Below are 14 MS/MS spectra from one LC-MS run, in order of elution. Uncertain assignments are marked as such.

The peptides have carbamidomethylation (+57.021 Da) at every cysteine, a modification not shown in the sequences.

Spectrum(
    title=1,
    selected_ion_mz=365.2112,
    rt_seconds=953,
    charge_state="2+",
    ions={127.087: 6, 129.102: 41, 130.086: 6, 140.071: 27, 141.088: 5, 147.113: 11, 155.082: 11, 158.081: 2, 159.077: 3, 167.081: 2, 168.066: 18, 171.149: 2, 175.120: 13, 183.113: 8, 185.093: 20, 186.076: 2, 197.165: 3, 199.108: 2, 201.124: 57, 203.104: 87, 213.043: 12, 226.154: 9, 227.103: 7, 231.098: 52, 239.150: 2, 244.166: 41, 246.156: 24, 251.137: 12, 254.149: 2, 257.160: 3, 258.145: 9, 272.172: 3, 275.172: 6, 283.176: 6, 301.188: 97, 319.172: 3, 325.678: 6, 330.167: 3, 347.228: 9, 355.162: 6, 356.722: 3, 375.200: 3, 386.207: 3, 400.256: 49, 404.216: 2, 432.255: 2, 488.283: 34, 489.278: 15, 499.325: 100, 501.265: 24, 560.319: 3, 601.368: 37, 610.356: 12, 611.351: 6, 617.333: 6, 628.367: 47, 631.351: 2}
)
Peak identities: 499.325 (y5) | 301.188 (y3) | 203.104 (a2) | 231.098 (b2) | 400.256 (y4) | 628.367 (y6) | 129.102 (y1-H2O) | 244.166 (y2) | 610.356 (y6-H2O) | 147.113 (y1) | 155.082 (internal-GP) | 226.154 (y2-H2O) | 283.176 (y3-H2O) | 127.087 (internal-GP-CO) | 130.086 (y1-NH3) | 330.167 (b3) | 254.149 (internal-VGP)
ID: TEVVGPK (0.99)
Error: +1.4 ppm | Organism: Brucella abortus

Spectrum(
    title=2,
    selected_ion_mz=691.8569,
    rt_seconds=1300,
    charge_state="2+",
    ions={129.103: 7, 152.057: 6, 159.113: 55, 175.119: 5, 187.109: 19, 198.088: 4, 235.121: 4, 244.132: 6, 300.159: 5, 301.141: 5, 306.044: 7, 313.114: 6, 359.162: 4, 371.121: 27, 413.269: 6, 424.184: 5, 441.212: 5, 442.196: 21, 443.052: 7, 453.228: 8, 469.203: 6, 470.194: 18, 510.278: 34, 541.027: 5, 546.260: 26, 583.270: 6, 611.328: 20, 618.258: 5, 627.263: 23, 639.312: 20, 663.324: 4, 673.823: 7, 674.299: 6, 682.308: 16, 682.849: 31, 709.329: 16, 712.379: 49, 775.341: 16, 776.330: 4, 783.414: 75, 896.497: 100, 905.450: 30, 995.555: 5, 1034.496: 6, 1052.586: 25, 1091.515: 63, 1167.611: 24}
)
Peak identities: 896.497 (y8) | 783.414 (y7) | 712.379 (y6) | 510.278 (y4) | 682.849 (prec-H2O^2) | 371.121 (b4-NH3) | 1052.586 (y10) | 1167.611 (y11) | 611.328 (y5) | 470.194 (b5-NH3) | 469.203 (b5-H2O) | 583.270 (b6-NH3) | 313.114 (b3-H2O) | 995.555 (y9) | 175.119 (y1) | 198.088 (b2-H2O) | 235.121 (internal-PH)
ID: QSDGVLATTPHTR (0.99)
Error: +3.1 ppm | Organism: Brucella abortus

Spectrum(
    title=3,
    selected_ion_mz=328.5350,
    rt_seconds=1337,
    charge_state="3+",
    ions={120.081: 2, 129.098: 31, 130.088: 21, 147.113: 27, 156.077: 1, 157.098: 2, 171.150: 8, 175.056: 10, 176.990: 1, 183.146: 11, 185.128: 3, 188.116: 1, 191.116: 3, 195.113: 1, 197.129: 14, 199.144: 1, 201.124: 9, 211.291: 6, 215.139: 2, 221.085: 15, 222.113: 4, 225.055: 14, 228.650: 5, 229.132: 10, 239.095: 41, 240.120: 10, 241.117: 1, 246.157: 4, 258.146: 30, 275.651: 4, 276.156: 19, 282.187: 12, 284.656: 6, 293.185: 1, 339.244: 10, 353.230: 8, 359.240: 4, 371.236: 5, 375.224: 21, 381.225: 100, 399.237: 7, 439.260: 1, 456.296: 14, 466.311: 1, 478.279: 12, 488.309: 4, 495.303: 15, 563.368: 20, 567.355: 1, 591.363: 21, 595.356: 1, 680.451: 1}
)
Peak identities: 381.225 (b3-H2O) | 258.146 (y2-H2O) | 147.113 (y1) | 375.224 (y3) | 130.088 (y1-NH3) | 591.363 (b5-H2O) | 276.156 (y2) | 478.279 (b4-H2O) | 399.237 (b3) | 371.236 (y6^2) | 488.309 (y4) | 191.116 (b3-H2O^2) | 215.139 (a2) | 466.311 (internal-RPIV) | 567.355 (y5-H2O) | 188.116 (y3^2) | 293.185 (y5^2)
ID: EIRPIVEK (0.99)
Error: +2.1 ppm | Organism: Brucella abortus

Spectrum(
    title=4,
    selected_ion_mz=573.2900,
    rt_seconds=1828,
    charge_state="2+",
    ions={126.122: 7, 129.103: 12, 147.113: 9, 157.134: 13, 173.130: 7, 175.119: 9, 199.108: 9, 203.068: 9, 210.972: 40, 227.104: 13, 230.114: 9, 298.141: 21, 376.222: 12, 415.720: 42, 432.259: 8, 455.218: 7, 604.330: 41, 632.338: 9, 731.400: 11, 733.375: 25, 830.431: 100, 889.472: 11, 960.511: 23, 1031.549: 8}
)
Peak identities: 830.431 (y7) | 415.720 (y7^2) | 604.330 (y5) | 733.375 (y6) | 298.141 (b3-H2O) | 227.104 (internal-PE) | 376.222 (y3) | 129.103 (y1-H2O) | 147.113 (y1) | 199.108 (internal-PE-CO) | 230.114 (internal-TQ) | 203.068 (b2) | 455.218 (internal-PEVE)
ID: DSLPEVETQK (0.99)
Error: +3.7 ppm | Organism: Brucella abortus

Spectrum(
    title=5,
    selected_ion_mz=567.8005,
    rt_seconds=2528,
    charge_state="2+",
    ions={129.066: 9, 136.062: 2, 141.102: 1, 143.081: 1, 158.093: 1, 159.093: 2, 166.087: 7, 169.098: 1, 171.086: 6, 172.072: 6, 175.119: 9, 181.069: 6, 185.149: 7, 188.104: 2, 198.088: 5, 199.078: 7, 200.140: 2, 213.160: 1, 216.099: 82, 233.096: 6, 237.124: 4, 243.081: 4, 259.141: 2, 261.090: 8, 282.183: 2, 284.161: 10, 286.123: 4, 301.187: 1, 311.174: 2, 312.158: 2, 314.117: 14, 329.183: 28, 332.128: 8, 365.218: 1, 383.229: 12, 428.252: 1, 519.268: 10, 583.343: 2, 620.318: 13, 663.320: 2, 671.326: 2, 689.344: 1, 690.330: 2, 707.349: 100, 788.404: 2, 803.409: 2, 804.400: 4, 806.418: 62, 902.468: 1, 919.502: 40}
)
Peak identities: 707.349 (y6) | 216.099 (b2) | 806.418 (y7) | 919.502 (y8) | 329.183 (b3) | 620.318 (y5) | 519.268 (y4) | 175.119 (y1) | 198.088 (b2-H2O) | 188.104 (a2) | 312.158 (b3-NH3) | 259.141 (y2-NH3) | 311.174 (b3-H2O) | 788.404 (y7-H2O) | 159.093 (imm W) | 428.252 (b4) | 902.468 (y8-NH3) | 689.344 (y6-H2O) | 158.093 (y1-NH3) | 301.187 (a3) | 213.160 (internal-LV)
ID: TNLVSTGWTR (0.99)
Error: +3.1 ppm | Organism: Brucella abortus

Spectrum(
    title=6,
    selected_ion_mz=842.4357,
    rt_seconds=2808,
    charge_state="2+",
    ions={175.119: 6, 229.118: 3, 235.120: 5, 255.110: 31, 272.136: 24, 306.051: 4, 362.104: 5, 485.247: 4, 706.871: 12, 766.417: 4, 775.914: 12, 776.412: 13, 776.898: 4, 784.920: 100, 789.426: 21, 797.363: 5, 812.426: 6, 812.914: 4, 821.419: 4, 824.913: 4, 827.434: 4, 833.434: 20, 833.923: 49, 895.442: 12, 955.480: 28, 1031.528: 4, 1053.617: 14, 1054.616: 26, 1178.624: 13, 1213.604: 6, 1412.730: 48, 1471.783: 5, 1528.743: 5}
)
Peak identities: 784.920 (y15^2) | 833.923 (prec-NH3^2) | 1412.730 (y14) | 255.110 (b2-NH3) | 272.136 (b2) | 789.426 (y9) | 833.434 (prec-H2O^2) | 776.412 (y15-NH3^2) | 1178.624 (y12) | 706.871 (y14^2) | 775.914 (y15-H2O^2) | 895.442 (b7) | 175.119 (y1) | 235.120 (internal-PH)
ID: DRPHFLEGLSGVSGGR (0.90)
Error: +4.7 ppm | Organism: Brucella abortus

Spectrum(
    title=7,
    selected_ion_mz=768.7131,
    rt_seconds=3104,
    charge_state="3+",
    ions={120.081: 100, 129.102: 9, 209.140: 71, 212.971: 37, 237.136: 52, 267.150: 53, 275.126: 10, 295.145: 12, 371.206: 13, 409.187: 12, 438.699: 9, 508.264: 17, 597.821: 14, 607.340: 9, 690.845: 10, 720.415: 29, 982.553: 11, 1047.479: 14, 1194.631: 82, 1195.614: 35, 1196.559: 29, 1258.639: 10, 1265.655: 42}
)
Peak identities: 120.081 (imm F) | 1194.631 (y10) | 209.140 (internal-VH-CO) | 267.150 (a2) | 237.136 (internal-VH) | 1265.655 (y11) | 720.415 (y6) | 508.264 (y4) | 597.821 (y10^2) | 371.206 (y3) | 295.145 (b2) | 409.187 (b3) | 982.553 (y8) | 275.126 (internal-HH) | 129.102 (y1-H2O) | 607.340 (y5)
ID: FFNAGQTCIAPDYVLVHHSK (0.90)
Error: +0.8 ppm | Organism: Brucella abortus

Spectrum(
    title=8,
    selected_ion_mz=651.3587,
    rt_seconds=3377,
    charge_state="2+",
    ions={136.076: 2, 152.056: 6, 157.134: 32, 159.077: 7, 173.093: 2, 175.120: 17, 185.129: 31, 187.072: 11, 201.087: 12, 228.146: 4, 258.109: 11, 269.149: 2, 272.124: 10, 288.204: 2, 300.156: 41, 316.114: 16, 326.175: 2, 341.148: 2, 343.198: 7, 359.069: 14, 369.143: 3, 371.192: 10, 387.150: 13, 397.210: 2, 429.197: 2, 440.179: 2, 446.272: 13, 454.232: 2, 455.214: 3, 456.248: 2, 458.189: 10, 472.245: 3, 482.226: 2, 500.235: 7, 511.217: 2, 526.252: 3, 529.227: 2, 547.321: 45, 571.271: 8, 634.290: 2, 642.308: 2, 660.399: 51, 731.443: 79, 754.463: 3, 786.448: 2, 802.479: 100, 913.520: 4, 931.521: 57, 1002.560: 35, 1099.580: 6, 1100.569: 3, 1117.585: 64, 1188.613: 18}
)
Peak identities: 802.479 (y8) | 731.443 (y7) | 1117.585 (y11) | 931.521 (y9) | 660.399 (y6) | 547.321 (y5) | 300.156 (b3) | 1002.560 (y10) | 157.134 (a2) | 185.129 (b2) | 1188.613 (y12) | 175.120 (y1) | 316.114 (internal-DAE) | 387.150 (internal-ADAE) | 446.272 (y4) | 201.087 (internal-AE) | 187.072 (internal-AD) | 258.109 (internal-ADA) | 371.192 (b4) | 272.124 (internal-AEA) | 571.271 (b6) | 159.077 (internal-SA) | 343.198 (a4) | 500.235 (b5) | 1099.580 (y11-H2O) | 913.520 (y9-H2O) | 1100.569 (y11-NH3) | 482.226 (b5-H2O) | 642.308 (b7) | 173.093 (internal-AE-CO) | 288.204 (y2)
ID: LADAEAAITSALR (0.99)
Error: +3.2 ppm | Organism: Brucella abortus

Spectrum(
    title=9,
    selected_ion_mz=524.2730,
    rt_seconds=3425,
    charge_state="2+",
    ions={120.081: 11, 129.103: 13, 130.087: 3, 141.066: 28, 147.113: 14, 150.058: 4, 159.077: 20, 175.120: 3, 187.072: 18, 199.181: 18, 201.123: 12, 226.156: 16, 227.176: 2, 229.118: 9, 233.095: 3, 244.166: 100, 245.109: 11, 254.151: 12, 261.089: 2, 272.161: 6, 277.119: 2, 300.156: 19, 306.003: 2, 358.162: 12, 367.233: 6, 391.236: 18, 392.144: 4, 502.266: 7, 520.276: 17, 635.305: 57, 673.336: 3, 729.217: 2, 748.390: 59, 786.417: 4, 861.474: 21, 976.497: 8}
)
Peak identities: 244.166 (y2) | 748.390 (y6) | 635.305 (y5) | 861.474 (y7) | 159.077 (a2) | 300.156 (b3) | 199.181 (internal-LL-CO) | 391.236 (y3) | 187.072 (b2) | 520.276 (y4) | 226.156 (y2-H2O) | 147.113 (y1) | 129.103 (y1-H2O) | 358.162 (internal-LDE) | 201.123 (internal-DL-CO) | 120.081 (imm F) | 229.118 (internal-DL) | 976.497 (y8) | 502.266 (y4-H2O) | 272.161 (a3) | 392.144 (internal-DEF) | 130.087 (y1-NH3) | 227.176 (internal-LL) | 277.119 (internal-EF)
ID: ADLLDEFPK (0.99)
Error: +2.9 ppm | Organism: Brucella abortus

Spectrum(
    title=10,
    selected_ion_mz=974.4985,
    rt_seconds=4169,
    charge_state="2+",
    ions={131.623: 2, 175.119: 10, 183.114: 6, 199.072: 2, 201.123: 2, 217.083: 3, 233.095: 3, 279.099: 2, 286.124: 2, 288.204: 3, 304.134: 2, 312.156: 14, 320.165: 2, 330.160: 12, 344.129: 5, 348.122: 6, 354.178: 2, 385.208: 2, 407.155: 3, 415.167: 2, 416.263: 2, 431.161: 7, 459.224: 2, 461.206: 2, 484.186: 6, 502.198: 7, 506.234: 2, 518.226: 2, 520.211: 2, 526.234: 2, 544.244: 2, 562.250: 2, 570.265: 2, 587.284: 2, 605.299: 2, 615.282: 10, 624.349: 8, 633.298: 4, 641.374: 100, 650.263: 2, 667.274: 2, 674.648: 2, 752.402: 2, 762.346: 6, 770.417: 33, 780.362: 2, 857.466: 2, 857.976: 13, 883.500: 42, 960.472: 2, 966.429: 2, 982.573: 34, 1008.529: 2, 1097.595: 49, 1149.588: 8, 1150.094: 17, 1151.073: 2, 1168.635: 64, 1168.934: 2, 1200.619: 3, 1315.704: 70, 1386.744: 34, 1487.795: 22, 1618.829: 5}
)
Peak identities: 641.374 (y5) | 1315.704 (y11) | 1168.635 (y10) | 1097.595 (y9) | 883.500 (y7) | 1386.744 (y12) | 982.573 (y8) | 770.417 (y6) | 1487.795 (y13) | 312.156 (b3-H2O) | 175.119 (y1) | 615.282 (b6-H2O) | 624.349 (y5-NH3) | 348.122 (internal-SEM) | 183.114 (b2-H2O) | 762.346 (b7-H2O) | 1618.829 (y14) | 633.298 (b6) | 217.083 (internal-SE) | 288.204 (y2) | 233.095 (internal-MT) | 752.402 (y6-H2O) | 201.123 (b2) | 461.206 (b4) | 286.124 (internal-MTA-H2O) | 199.072 (internal-SE-H2O) | 304.134 (internal-MTA) | 416.263 (y3) | 966.429 (b9) | 562.250 (b5) | 605.299 (a6) | 544.244 (b5-H2O) | 354.178 (internal-PQQ) | 780.362 (b7)
ID: LSEMTAFADVLEPQQIR (0.99)
Error: +2.7 ppm | Organism: Brucella abortus

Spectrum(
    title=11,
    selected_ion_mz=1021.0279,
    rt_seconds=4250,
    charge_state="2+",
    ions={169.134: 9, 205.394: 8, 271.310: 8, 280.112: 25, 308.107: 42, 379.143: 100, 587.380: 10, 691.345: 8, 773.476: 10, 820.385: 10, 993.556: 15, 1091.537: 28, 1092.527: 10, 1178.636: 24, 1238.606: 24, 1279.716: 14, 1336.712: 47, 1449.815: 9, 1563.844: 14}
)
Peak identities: 379.143 (b3) | 1336.712 (y13) | 308.107 (b2) | 280.112 (a2) | 1178.636 (y11) | 993.556 (y9) | 1563.844 (y15) | 773.476 (y7) | 587.380 (y5) | 1449.815 (y14)
ID: CFAVNLGTGQGYSVLDVIK (0.99)
Error: +3.1 ppm | Organism: Brucella abortus

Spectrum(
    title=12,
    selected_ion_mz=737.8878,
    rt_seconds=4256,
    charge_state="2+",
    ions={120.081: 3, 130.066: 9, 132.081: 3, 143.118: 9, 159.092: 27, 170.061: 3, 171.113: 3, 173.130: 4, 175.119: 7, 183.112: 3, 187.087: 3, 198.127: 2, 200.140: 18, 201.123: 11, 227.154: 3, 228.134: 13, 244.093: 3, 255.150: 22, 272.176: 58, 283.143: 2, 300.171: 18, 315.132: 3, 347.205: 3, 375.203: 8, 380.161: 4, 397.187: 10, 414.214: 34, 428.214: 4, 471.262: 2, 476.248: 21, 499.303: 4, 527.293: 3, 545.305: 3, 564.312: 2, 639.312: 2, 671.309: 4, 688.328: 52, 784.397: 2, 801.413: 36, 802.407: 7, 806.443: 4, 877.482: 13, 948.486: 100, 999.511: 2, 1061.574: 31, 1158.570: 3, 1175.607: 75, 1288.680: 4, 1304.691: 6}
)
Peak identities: 948.486 (y8) | 1175.607 (y10) | 272.176 (a2) | 688.328 (y6) | 801.413 (y7) | 414.214 (b3) | 1061.574 (y9) | 159.092 (imm W) | 476.248 (y4) | 200.140 (internal-IN-CO) | 300.171 (b2) | 228.134 (internal-IN) | 397.187 (b3-NH3) | 375.203 (internal-NIF) | 175.119 (y1) | 499.303 (a4) | 1288.680 (y11) | 671.309 (y6-NH3) | 1158.570 (y10-NH3) | 347.205 (y3) | 120.081 (imm F) | 527.293 (b4)
ID: WINIFLPDEATR (0.99)
Error: -0.4 ppm | Organism: Brucella abortus
Apparently also in the isolation window: AVDGALAAELAQAFK/2 at m/z 737.90, with 171.113 (b2) | 564.312 (y5) | 806.443 (y7) | 877.482 (y8) | 1304.691 (y13)

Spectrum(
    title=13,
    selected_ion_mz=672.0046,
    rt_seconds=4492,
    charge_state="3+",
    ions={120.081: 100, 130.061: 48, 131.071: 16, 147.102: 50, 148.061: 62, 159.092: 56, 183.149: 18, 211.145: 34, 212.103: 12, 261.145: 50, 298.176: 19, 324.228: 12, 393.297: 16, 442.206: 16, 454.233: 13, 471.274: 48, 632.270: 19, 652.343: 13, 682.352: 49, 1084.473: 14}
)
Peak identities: 120.081 (imm F) | 148.061 (y1) | 159.092 (imm W) | 261.145 (y2) | 682.352 (b6) | 471.274 (y4) | 211.145 (internal-PL) | 632.270 (internal-PNFASD) | 298.176 (internal-SPL) | 183.149 (internal-PL-CO) | 442.206 (internal-PAWS) | 652.343 (internal-PAWSPL) | 454.233 (b4-NH3) | 212.103 (internal-PN) | 324.228 (internal-PLL)
ID: QIQTPNFASDPAWSPLLE (0.60)

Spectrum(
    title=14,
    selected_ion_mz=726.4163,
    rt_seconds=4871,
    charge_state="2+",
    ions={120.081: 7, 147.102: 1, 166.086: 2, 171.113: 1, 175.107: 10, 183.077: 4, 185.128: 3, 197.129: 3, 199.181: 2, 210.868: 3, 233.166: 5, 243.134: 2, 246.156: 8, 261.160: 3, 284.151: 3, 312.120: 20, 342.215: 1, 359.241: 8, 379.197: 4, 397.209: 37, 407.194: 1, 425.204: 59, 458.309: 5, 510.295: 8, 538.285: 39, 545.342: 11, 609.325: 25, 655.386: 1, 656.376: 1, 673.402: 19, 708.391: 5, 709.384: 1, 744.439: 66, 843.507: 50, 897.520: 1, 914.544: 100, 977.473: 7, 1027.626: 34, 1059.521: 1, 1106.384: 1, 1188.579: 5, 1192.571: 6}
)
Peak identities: 914.544 (y9) | 744.439 (y7) | 425.204 (b4) | 843.507 (y8) | 538.285 (b5) | 397.209 (a4) | 1027.626 (y10) | 609.325 (b6) | 312.120 (b3) | 673.402 (y6) | 545.342 (y5) | 246.156 (y2) | 510.295 (a5) | 359.241 (y3) | 708.391 (b7) | 458.309 (y4) | 183.077 (b2) | 185.128 (internal-IA) | 243.134 (internal-EI) | 656.376 (y6-NH3) | 407.194 (b4-H2O) | 897.520 (y9-NH3) | 342.215 (y3-NH3) | 655.386 (y6-H2O) | 171.113 (internal-AV)
ID: (pyro)-QAEIIAVAQSVLAR (0.99)
Error: +2.5 ppm | Organism: Brucella abortus

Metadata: Sample species: Brucella abortus. Experimental condition: strain: 104-M; material: cells. Digestion enzyme: trypsin. Acquisition instrument: Q Exactive.